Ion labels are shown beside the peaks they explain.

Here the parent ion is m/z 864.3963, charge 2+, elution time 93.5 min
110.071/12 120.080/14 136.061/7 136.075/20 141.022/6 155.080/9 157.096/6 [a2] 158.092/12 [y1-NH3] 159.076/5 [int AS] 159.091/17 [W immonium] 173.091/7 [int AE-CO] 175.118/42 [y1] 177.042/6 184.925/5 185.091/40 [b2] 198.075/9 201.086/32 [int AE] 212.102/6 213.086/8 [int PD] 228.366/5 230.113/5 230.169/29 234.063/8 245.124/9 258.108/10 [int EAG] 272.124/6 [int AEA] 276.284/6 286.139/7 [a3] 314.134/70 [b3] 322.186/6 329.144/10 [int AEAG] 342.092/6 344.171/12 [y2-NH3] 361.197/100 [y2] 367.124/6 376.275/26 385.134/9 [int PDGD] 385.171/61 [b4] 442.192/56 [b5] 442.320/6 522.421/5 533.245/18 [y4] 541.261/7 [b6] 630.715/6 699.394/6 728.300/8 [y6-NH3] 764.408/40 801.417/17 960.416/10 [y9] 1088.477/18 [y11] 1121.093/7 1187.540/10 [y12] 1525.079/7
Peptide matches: {"[+42.0106]-AAEAGVVGAGASPDGDWR": "fairly confident"}
Elemental formula: C73H110N22O27
Calculated monoisotopic mass: 1726.7911 Da
Protein: Isoform 2 of Histone-binding protein RBBP7 (RBBP7, Q16576-2)
Species: Homo sapiens
Precursor neutral mass: 1726.778 Da
Order taken from the database: A1-A2, G8-A9, G10-D14, G15-D16

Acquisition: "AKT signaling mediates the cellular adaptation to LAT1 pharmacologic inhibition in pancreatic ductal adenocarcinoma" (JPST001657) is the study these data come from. Species sampled: Homo sapiens. Experimental condition: strain: MIA PaCa-2; material: cells. Proteins were digested with trypsin. The mass spectrometer was Q Exactive.